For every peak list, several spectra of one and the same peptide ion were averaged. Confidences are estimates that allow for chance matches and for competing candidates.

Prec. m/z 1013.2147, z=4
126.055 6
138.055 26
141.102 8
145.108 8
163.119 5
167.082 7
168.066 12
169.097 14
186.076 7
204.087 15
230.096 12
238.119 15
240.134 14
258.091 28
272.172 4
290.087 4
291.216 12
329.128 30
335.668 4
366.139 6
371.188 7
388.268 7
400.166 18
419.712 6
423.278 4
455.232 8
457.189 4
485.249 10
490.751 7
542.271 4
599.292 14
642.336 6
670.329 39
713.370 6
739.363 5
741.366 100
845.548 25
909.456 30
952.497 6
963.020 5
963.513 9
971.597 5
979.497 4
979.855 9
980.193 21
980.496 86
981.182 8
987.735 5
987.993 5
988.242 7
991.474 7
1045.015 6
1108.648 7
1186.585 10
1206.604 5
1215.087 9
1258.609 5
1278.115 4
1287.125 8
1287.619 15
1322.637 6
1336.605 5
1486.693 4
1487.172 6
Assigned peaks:
* 291.22 = y1 +K(+144.10)
* 845.55 = y5
* 423.28 = y5 2+
* 485.25 = b4
* 542.27 = b5 +G
* 599.29 = b6 +G
* 670.33 = b7 +A
* 741.37 = b8 +A
* 909.46 = b10 +PA
* 980.50 = b11 +A
* 971.60 = y7-H3PO4
* 1108.65 = y8-H3PO4
* 1045.02 = y16-H3PO4 2+
* 1186.59 = y19-H3PO4 2+
* 1215.09 = y20-H3PO4 2+
* 1258.61 = y21-H3PO4 2+
* 1287.13 = y22-H3PO4 2+
* 1322.64 = y23-H3PO4 2+
* 1486.69 = y26-H3PO4 2+
* 642.34 = a7
* 713.37 = a8
* 952.50 = a11
* 141.10 = AP-CO internal
* 169.10 = AP internal
* 230.10 = PC(+57.02)-CO internal
* 240.13 = AAP internal
* 258.09 = PC(+57.02) internal
* 329.13 = APC(+57.02) internal
* 400.17 = FDH internal
* 457.19 = FDHG internal
* 145.11 = tag ion
* 1287.62 = y22-H3PO4 2+ M+1
* 1487.17 = y26-H3PO4 2+ M+1
Candidate: (+144.10)-GGPEGGAAPAAPC(+57.02)AAGSGPADTEMEEVFDHGS(+79.97)PGK(+144.10)QK(+144.10)
Confidence: secure
PTMs: an iTRAQ 4-plex tag on the N-terminus, carbamidomethylation on C13, phosphorylation on S32, an iTRAQ 4-plex tag on K35 and an iTRAQ 4-plex tag on K37; Formula: C159[13C]9H262N46[15N]3O61PS2; Calculated monoisotopic mass: 4048.8298 Da; Matched intensity: 69%; Backbone bonds with an ion: 9 of 36; Source protein: SWI/SNF-related matrix-associated actin-dependent regulator of chromatin subfamily A member 5 (Smarca5, Q91ZW3); Order taken from the database: G1-E4, P9-A10, P12-S32, P33-Q36

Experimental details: The specimen is from Mus musculus. The technique used to fragment the peptides was HCD.